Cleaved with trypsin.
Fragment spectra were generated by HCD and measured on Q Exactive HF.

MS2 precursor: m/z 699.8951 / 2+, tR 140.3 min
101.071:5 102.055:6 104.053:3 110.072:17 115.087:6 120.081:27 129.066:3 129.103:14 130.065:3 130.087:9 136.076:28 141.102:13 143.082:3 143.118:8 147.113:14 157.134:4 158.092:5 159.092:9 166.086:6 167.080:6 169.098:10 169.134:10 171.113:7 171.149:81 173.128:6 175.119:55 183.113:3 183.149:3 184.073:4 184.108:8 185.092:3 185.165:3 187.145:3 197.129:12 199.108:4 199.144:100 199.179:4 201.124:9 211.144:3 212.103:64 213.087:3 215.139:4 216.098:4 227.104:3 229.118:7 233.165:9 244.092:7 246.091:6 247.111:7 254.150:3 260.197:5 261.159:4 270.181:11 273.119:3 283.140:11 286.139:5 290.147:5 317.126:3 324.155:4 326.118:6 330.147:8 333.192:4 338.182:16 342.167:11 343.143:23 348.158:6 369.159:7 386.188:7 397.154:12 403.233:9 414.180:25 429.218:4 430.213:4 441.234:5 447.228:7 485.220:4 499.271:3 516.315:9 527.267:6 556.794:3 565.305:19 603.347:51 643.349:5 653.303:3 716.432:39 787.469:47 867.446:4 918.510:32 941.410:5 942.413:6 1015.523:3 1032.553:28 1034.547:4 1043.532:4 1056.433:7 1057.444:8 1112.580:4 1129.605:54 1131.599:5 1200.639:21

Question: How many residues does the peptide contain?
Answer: 13 residues in total.

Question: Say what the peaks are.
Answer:
y1: 175.119
y2: 290.147
y3: 403.233
y4: 516.315
y5: 603.347
y6: 716.432
y7: 787.469
y8: 918.510
y9: 1032.553
y10: 1129.605
y10++: 565.305
y11: 1200.639
b2: 199.144
b3: 270.181
y1-NH3: 158.092
y2-NH3: 273.119
y9-NH3: 1015.523
y10-NH3: 1112.580
y10-NH3++: 556.794
a2: 171.149
int(AP-CO): 141.102
int(VA-CO): 143.118
int(AP): 169.098
int(VA): 171.113
int(IS-CO): 173.128
int(IS-H2O): 183.113
int(PN-CO): 184.108
int(IS): 201.124
int(PN): 212.103
int(LD): 229.118
int(NM): 246.091
int(APN): 283.140
int(NMA): 317.126
int(PNM): 343.143
int(APNM): 414.180
int(NMAI): 430.213
int(PNMAI): 527.267
imm M: 104.053

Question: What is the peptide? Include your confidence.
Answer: VVAPNMAISILDR, confident

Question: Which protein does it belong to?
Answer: Acyl-CoA dehydrogenase family member 11 (acds-10, O01590, Caenorhabditis elegans), residues 924 to 936.

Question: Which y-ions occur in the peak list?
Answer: y1, y2, y3, y4, y5, y6, y7, y8, y9, y10 and y11.

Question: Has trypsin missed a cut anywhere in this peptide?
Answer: Missed sites: 0.